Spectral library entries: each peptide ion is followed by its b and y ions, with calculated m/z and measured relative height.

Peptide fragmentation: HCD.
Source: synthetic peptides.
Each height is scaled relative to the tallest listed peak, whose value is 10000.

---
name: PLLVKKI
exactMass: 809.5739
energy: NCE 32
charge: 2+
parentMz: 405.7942
ions:
- {mz: 713.528, intensity: 4600, label: "y6"}
- {mz: 679.487, intensity: 400, label: "b6"}
- {mz: 600.444, intensity: 8701, label: "y5"}
- {mz: 551.392, intensity: 500, label: "b5"}
- {mz: 487.360, intensity: 3799, label: "y4"}
- {mz: 423.297, intensity: 1300, label: "b4"}
- {mz: 388.292, intensity: 6099, label: "y3"}
- {mz: 357.268, intensity: 1000, label: "y6^2"}
- {mz: 340.247, intensity: 1400, label: "b6^2"}
- {mz: 324.228, intensity: 5400, label: "b3"}
- {mz: 260.197, intensity: 6802, label: "y2"}
- {mz: 211.144, intensity: 10000, label: "b2"}
- {mz: 132.102, intensity: 1600, label: "y1"}

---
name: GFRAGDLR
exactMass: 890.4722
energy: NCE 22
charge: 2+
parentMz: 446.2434
ions:
- {mz: 717.368, intensity: 200, label: "b7"}
- {mz: 604.284, intensity: 10000, label: "b6"}
- {mz: 531.289, intensity: 200, label: "y5"}
- {mz: 288.203, intensity: 10000, label: "y2"}
- {mz: 175.119, intensity: 200, label: "y1"}

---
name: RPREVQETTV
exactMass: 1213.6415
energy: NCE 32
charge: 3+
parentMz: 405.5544
ions:
- {mz: 961.495, intensity: 200, label: "y8"}
- {mz: 895.474, intensity: 400, label: "b7"}
- {mz: 766.432, intensity: 300, label: "b6"}
- {mz: 638.373, intensity: 200, label: "b5"}
- {mz: 549.289, intensity: 1801, label: "b9^2"}
- {mz: 498.765, intensity: 4600, label: "b8^2"}
- {mz: 481.251, intensity: 900, label: "y8^2"}
- {mz: 448.241, intensity: 10000, label: "b7^2"}
- {mz: 410.262, intensity: 300, label: "b3"}
- {mz: 383.720, intensity: 6401, label: "b6^2"}
- {mz: 319.690, intensity: 1899, label: "b5^2"}
- {mz: 270.156, intensity: 1600, label: "b4^2"}
- {mz: 254.161, intensity: 500, label: "b2"}
- {mz: 219.134, intensity: 2100, label: "y2"}
- {mz: 205.635, intensity: 200, label: "b3^2"}
- {mz: 118.086, intensity: 5601, label: "y1"}

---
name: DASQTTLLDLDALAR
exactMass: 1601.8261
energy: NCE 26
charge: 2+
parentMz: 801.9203
ions:
- {mz: 1416.769, intensity: 100, label: "y13"}
- {mz: 1329.737, intensity: 400, label: "y12"}
- {mz: 1201.679, intensity: 5698, label: "y11"}
- {mz: 1100.631, intensity: 6001, label: "y10"}
- {mz: 1058.536, intensity: 100, label: "b10"}
- {mz: 999.583, intensity: 5400, label: "y9"}
- {mz: 945.452, intensity: 100, label: "b9"}
- {mz: 886.499, intensity: 10000, label: "y8"}
- {mz: 830.425, intensity: 600, label: "b8"}
- {mz: 773.415, intensity: 7900, label: "y7"}
- {mz: 717.341, intensity: 900, label: "b7"}
- {mz: 708.888, intensity: 200, label: "y13^2"}
- {mz: 665.372, intensity: 300, label: "y12^2"}
- {mz: 658.388, intensity: 2300, label: "y6"}
- {mz: 604.257, intensity: 600, label: "b6"}
- {mz: 545.304, intensity: 1899, label: "y5"}
- {mz: 503.210, intensity: 1801, label: "b5"}
- {mz: 430.277, intensity: 1600, label: "y4"}
- {mz: 402.162, intensity: 800, label: "b4"}
- {mz: 359.240, intensity: 700, label: "y3"}
- {mz: 274.103, intensity: 900, label: "b3"}
- {mz: 246.156, intensity: 1200, label: "y2"}
- {mz: 187.071, intensity: 2000, label: "b2"}
- {mz: 175.119, intensity: 600, label: "y1"}

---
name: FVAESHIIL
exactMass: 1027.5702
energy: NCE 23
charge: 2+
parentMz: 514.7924
ions:
- {mz: 897.483, intensity: 1300, label: "b8"}
- {mz: 881.509, intensity: 700, label: "y8"}
- {mz: 784.399, intensity: 2300, label: "b7"}
- {mz: 782.441, intensity: 10000, label: "y7"}
- {mz: 711.404, intensity: 800, label: "y6"}
- {mz: 671.315, intensity: 500, label: "b6"}
- {mz: 582.361, intensity: 500, label: "y5"}
- {mz: 495.329, intensity: 100, label: "y4"}
- {mz: 449.245, intensity: 900, label: "b8^2"}
- {mz: 447.224, intensity: 200, label: "b4"}
- {mz: 441.258, intensity: 100, label: "y8^2"}
- {mz: 392.703, intensity: 1300, label: "b7^2"}
- {mz: 391.724, intensity: 100, label: "y7^2"}
- {mz: 318.181, intensity: 600, label: "b3"}
- {mz: 247.144, intensity: 4399, label: "b2"}
- {mz: 245.186, intensity: 600, label: "y2"}
- {mz: 132.102, intensity: 1000, label: "y1"}

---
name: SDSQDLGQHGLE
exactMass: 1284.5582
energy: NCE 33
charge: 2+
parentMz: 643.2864
ions:
- {mz: 1083.506, intensity: 2700, label: "y10"}
- {mz: 996.474, intensity: 800, label: "y9"}
- {mz: 868.416, intensity: 9302, label: "y8"}
- {mz: 753.389, intensity: 6001, label: "y7"}
- {mz: 640.305, intensity: 10000, label: "y6"}
- {mz: 583.283, intensity: 500, label: "y5"}
- {mz: 533.184, intensity: 1899, label: "b5"}
- {mz: 455.225, intensity: 7598, label: "y4"}
- {mz: 418.157, intensity: 500, label: "b4"}
- {mz: 290.098, intensity: 1801, label: "b3"}
- {mz: 261.145, intensity: 500, label: "y2"}
- {mz: 203.066, intensity: 9502, label: "b2"}
- {mz: 148.060, intensity: 3000, label: "y1"}

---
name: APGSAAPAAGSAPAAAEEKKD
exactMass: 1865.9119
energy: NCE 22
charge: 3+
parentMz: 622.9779
ions:
- {mz: 958.484, intensity: 400, label: "y9"}
- {mz: 909.442, intensity: 300, label: "b12"}
- {mz: 849.918, intensity: 600, label: "y19^2"}
- {mz: 821.408, intensity: 100, label: "y18^2"}
- {mz: 777.892, intensity: 200, label: "y17^2"}
- {mz: 742.373, intensity: 400, label: "y16^2"}
- {mz: 706.854, intensity: 900, label: "y15^2"}
- {mz: 623.315, intensity: 10000, label: "b8"}
- {mz: 479.746, intensity: 700, label: "y9^2"}
- {mz: 455.225, intensity: 300, label: "b6"}
- {mz: 384.188, intensity: 200, label: "b5"}
- {mz: 313.151, intensity: 100, label: "b4"}
- {mz: 169.097, intensity: 200, label: "b2"}

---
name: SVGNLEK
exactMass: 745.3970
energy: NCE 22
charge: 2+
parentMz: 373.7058
ions:
- {mz: 659.372, intensity: 300, label: "y6"}
- {mz: 560.304, intensity: 10000, label: "y5"}
- {mz: 503.282, intensity: 200, label: "y4"}
- {mz: 389.239, intensity: 200, label: "y3"}
- {mz: 330.190, intensity: 400, label: "y6^2"}
- {mz: 276.155, intensity: 200, label: "y2"}
- {mz: 187.108, intensity: 2000, label: "b2"}
- {mz: 147.113, intensity: 200, label: "y1"}

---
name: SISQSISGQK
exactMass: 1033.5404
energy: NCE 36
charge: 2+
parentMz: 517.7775
ions:
- {mz: 834.432, intensity: 10000, label: "y8"}
- {mz: 747.400, intensity: 800, label: "y7"}
- {mz: 619.341, intensity: 5801, label: "y6"}
- {mz: 532.309, intensity: 1700, label: "y5"}
- {mz: 503.246, intensity: 200, label: "b5"}
- {mz: 419.225, intensity: 5698, label: "y4"}
- {mz: 416.214, intensity: 300, label: "b4"}
- {mz: 332.193, intensity: 2400, label: "y3"}
- {mz: 288.155, intensity: 700, label: "b3"}
- {mz: 275.171, intensity: 700, label: "y2"}
- {mz: 201.123, intensity: 4199, label: "b2"}
- {mz: 147.113, intensity: 900, label: "y1"}

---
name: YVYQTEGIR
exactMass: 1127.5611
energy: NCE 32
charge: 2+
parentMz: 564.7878
ions:
- {mz: 965.505, intensity: 800, label: "y8"}
- {mz: 866.437, intensity: 10000, label: "y7"}
- {mz: 703.373, intensity: 2600, label: "y6"}
- {mz: 575.315, intensity: 3401, label: "y5"}
- {mz: 474.267, intensity: 600, label: "y4"}
- {mz: 433.722, intensity: 300, label: "y7^2"}
- {mz: 426.202, intensity: 100, label: "b3"}
- {mz: 345.224, intensity: 900, label: "y3"}
- {mz: 263.139, intensity: 2400, label: "b2"}
- {mz: 175.119, intensity: 500, label: "y1"}

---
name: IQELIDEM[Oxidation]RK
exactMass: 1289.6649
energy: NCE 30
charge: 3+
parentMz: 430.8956
ions:
- {mz: 1049.530, intensity: 233, label: "y8"}
- {mz: 920.487, intensity: 1744, label: "y7"}
- {mz: 807.403, intensity: 4883, label: "y6"}
- {mz: 694.319, intensity: 10000, label: "y5"}
- {mz: 589.298, intensity: 2094, label: "y9^2"}
- {mz: 579.292, intensity: 3604, label: "y4"}
- {mz: 525.268, intensity: 3721, label: "y8^2"}
- {mz: 460.747, intensity: 3372, label: "y7^2"}
- {mz: 450.249, intensity: 2094, label: "y3"}
- {mz: 404.205, intensity: 4419, label: "y6^2"}
- {mz: 371.193, intensity: 3257, label: "b3"}
- {mz: 347.663, intensity: 1860, label: "y5^2"}
- {mz: 303.214, intensity: 814, label: "y2"}
- {mz: 290.150, intensity: 1744, label: "y4^2"}
- {mz: 242.150, intensity: 2791, label: "b2"}
- {mz: 225.628, intensity: 349, label: "y3^2"}
- {mz: 147.113, intensity: 930, label: "y1"}

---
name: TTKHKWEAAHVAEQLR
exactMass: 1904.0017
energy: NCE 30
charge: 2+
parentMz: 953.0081
ions:
- {mz: 1730.897, intensity: 200, label: "b15"}
- {mz: 1574.819, intensity: 900, label: "y13"}
- {mz: 1489.755, intensity: 300, label: "b13"}
- {mz: 1437.760, intensity: 4299, label: "y12"}
- {mz: 1360.712, intensity: 300, label: "b12"}
- {mz: 1309.665, intensity: 10000, label: "y11"}
- {mz: 1289.675, intensity: 800, label: "b11"}
- {mz: 1190.607, intensity: 700, label: "b10"}
- {mz: 1123.585, intensity: 5000, label: "y10"}
- {mz: 1053.548, intensity: 1200, label: "b9"}
- {mz: 994.543, intensity: 4299, label: "y9"}
- {mz: 982.510, intensity: 1000, label: "b8"}
- {mz: 923.506, intensity: 3101, label: "y8"}
- {mz: 911.473, intensity: 1801, label: "b7"}
- {mz: 902.484, intensity: 800, label: "y15^2"}
- {mz: 865.952, intensity: 300, label: "b15^2"}
- {mz: 852.469, intensity: 4299, label: "y7"}
- {mz: 851.960, intensity: 3301, label: "y14^2"}
- {mz: 809.410, intensity: 200, label: "b14^2"}
- {mz: 787.913, intensity: 10000, label: "y13^2"}
- {mz: 782.431, intensity: 1801, label: "b6"}
- {mz: 719.383, intensity: 1899, label: "y12^2"}
- {mz: 715.410, intensity: 1700, label: "y6"}
- {mz: 655.336, intensity: 400, label: "y11^2"}
- {mz: 616.341, intensity: 2300, label: "y5"}
- {mz: 596.352, intensity: 4500, label: "b5"}
- {mz: 545.304, intensity: 700, label: "y4"}
- {mz: 468.257, intensity: 1600, label: "b4"}
- {mz: 416.262, intensity: 1300, label: "y3"}
- {mz: 331.198, intensity: 800, label: "b3"}
- {mz: 288.203, intensity: 400, label: "y2"}
- {mz: 175.119, intensity: 1200, label: "y1"}

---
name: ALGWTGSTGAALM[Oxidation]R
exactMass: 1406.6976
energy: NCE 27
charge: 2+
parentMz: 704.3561
ions:
- {mz: 1223.584, intensity: 1700, label: "y12"}
- {mz: 1166.562, intensity: 300, label: "y11"}
- {mz: 980.483, intensity: 10000, label: "y10"}
- {mz: 902.437, intensity: 100, label: "b10"}
- {mz: 879.435, intensity: 7798, label: "y9"}
- {mz: 822.414, intensity: 1899, label: "y8"}
- {mz: 774.378, intensity: 100, label: "b8"}
- {mz: 735.382, intensity: 2200, label: "y7"}
- {mz: 673.330, intensity: 300, label: "b7"}
- {mz: 668.838, intensity: 400, label: "y13^2"}
- {mz: 634.334, intensity: 2700, label: "y6"}
- {mz: 612.296, intensity: 900, label: "y12^2"}
- {mz: 586.298, intensity: 300, label: "b6"}
- {mz: 583.785, intensity: 1000, label: "y11^2"}
- {mz: 577.313, intensity: 700, label: "y5"}
- {mz: 529.277, intensity: 1400, label: "b5"}
- {mz: 506.276, intensity: 1200, label: "y4"}
- {mz: 490.745, intensity: 800, label: "y10^2"}
- {mz: 440.221, intensity: 200, label: "y9^2"}
- {mz: 435.238, intensity: 600, label: "y3"}
- {mz: 428.229, intensity: 1801, label: "b4"}
- {mz: 322.154, intensity: 600, label: "y2"}
- {mz: 242.150, intensity: 1300, label: "b3"}
- {mz: 185.128, intensity: 1500, label: "b2"}
- {mz: 175.119, intensity: 300, label: "y1"}

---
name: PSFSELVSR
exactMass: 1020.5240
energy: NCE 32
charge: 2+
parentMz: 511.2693
ions:
- {mz: 924.479, intensity: 10000, label: "y8"}
- {mz: 837.446, intensity: 7998, label: "y7"}
- {mz: 690.378, intensity: 5801, label: "y6"}
- {mz: 661.319, intensity: 100, label: "b6"}
- {mz: 603.346, intensity: 1899, label: "y5"}
- {mz: 548.235, intensity: 100, label: "b5"}
- {mz: 474.303, intensity: 1600, label: "y4"}
- {mz: 419.193, intensity: 500, label: "b4"}
- {mz: 361.219, intensity: 900, label: "y3"}
- {mz: 332.160, intensity: 500, label: "b3"}
- {mz: 262.151, intensity: 600, label: "y2"}
- {mz: 185.092, intensity: 3401, label: "b2"}
- {mz: 175.119, intensity: 1500, label: "y1"}